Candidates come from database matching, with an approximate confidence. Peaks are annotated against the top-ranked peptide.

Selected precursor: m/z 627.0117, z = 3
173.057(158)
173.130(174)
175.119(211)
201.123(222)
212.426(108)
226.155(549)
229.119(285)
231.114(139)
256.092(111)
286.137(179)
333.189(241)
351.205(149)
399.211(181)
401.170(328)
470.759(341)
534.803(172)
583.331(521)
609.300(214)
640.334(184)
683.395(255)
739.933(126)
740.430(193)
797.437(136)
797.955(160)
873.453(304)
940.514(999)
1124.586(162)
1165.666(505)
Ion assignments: 173.06 -> b2, 173.13 -> int(IS-CO), 201.12 -> int(IS), 226.16 -> y2-H2O, 229.12 -> int(DL), 286.14 -> b3, 401.17 -> b4, 470.76 -> y9²⁺, 534.80 -> y10²⁺, 583.33 -> y11²⁺, 640.33 -> int(PEGDLK), 683.40 -> y13²⁺, 739.93 -> y14²⁺, 740.43 -> y14²⁺ iso1, 797.44 -> y15²⁺, 940.51 -> y9, 1165.67 -> y11
Potential peptides: {"GDLDISIPKPEGDLKGPK": "highly likely"}
Elemental formula: C83H139N21O28; Calculated mass: 1878.0098 Da; Share of listed intensity explained: 73%; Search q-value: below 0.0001; From protein: AHNAK nucleoprotein (Ahnak, E9Q616); Taxon: Mus musculus

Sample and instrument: Species of origin: Mus musculus. Peptides were produced with trypsin as the protease. Fragmentation was carried out by HCD, with Orbitrap Exploris 480 as the instrument.